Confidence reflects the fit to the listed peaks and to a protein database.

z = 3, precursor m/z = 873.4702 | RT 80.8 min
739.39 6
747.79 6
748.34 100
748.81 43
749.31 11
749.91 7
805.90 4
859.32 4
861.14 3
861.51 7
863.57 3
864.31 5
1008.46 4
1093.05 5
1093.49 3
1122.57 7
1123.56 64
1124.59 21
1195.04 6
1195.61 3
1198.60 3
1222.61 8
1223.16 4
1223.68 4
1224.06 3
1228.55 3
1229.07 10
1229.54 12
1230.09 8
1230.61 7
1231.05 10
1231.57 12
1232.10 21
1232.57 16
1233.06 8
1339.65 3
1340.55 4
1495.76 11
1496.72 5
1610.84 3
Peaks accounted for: 1198.60 [y8], 1495.76 [y11], 748.81 [y11++], 1610.84 [y12], 805.90 [y12++], 1093.05 [y17++], 861.51 [b5], 1008.46 [b6], 1123.56 [b7], 1222.61 [b17++], 739.39 [y11-H2O++], 1124.59 [b7 iso1], 1496.72 [y11 iso1]
Candidate: [+304.2071]-ENSLLFDPLSSSSSNK[+304.2071]ER, 90%
Modifications: a TMTpro tag on the N-terminus and a TMTpro tag on K16
Mass error: +1.6 ppm
Cleavages seen: 6 of 17
Protein's organism: Macaca mulatta
Precursor neutral mass: 2617.389 Da

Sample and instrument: Sampled organism(s): Macaca mulatta. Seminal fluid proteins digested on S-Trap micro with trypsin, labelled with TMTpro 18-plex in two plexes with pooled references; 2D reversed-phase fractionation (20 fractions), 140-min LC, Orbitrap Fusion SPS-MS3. Recorded for this sample: run type: fraction series; material: seminal fluid; mixed conditions: pre-THC, moderate THC, heavy THC and post-discontinuation samples plus pooled reference. Digested with trypsin. The measurements were made on Orbitrap Fusion. MS2 resolution: low (0.5 m/z tolerance).